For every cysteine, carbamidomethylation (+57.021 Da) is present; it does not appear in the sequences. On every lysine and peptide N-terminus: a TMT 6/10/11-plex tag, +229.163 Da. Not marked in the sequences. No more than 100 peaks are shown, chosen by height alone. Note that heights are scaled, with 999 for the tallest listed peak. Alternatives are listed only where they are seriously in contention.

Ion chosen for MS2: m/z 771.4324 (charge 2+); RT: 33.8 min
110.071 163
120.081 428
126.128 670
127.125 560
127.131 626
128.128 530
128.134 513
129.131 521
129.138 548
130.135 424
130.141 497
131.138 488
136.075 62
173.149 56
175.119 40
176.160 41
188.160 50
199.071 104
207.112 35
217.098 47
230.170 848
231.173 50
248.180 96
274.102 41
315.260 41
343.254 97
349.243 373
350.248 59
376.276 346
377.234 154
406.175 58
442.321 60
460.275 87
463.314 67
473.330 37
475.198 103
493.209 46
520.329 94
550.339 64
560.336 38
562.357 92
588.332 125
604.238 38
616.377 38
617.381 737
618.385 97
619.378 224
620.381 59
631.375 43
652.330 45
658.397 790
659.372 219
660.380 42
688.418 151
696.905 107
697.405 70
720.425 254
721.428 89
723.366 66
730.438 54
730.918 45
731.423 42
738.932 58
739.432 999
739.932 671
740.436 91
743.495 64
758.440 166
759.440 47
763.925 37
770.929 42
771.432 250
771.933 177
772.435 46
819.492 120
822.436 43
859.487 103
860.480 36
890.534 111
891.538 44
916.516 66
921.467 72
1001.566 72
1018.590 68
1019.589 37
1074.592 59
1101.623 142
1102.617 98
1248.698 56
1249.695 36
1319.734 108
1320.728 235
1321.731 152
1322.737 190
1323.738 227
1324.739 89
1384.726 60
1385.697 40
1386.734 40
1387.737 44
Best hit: FM[Oxidation]QAVTGWK - 0.99
PTMs: oxidation on M2
Formula: C66[13C]8H114N14[15N]2O17S
Calculated mass: 1540.8478 Da
Precursor mass error: +1.6 ppm
Bonds covered: 8 of 8
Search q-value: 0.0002
Protein's organism: Homo sapiens
Order not shown by the fragments: none
Identified fragments:
ion	m/z
y1	376.276
y2	562.357
y3	619.378
y4	720.425
y5	819.492
y6	890.534
y7	1018.590
b1	377.234
b3	652.330
b4	723.366
b5	822.436
y7-NH3	1001.566
y8-CH4SO	1101.623
b2-CH4SO	460.275
b3-CH4SO	588.332
b4-CH4SO	659.372
b5-CH4SO	758.440
b6-CH4SO	859.487
b7-CH4SO	916.516
a1	349.243
precursor-CH4SO^2	739.432
precursor^2	771.432
Imm-F	120.081
intact tag	230.170
reporter	126.128
reporter	127.125
reporter	127.131
reporter	128.128
reporter	128.134
reporter	129.131
reporter	129.138
reporter	130.135
reporter	130.141
reporter	131.138
intact tag+i	231.173
a1+i	350.248
y3+i	620.381
b4-CH4SO+i	660.380
y4+i	721.428
precursor-CH4SO^2+i	739.932
precursor-CH4SO^2+2i	740.436
b5-CH4SO+i	759.440
precursor^2+i	771.933
precursor^2+2i	772.435
y6+i	891.538
y7+i	1019.589
y8-CH4SO+i	1102.617

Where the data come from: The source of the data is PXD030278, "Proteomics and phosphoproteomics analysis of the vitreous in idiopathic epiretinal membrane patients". organism=Homo sapiens. Sample details: material: vitreous humor. For digestion, trypsin was used. Peptides were fragmented with HCD and the spectra were recorded on Orbitrap Exploris 480.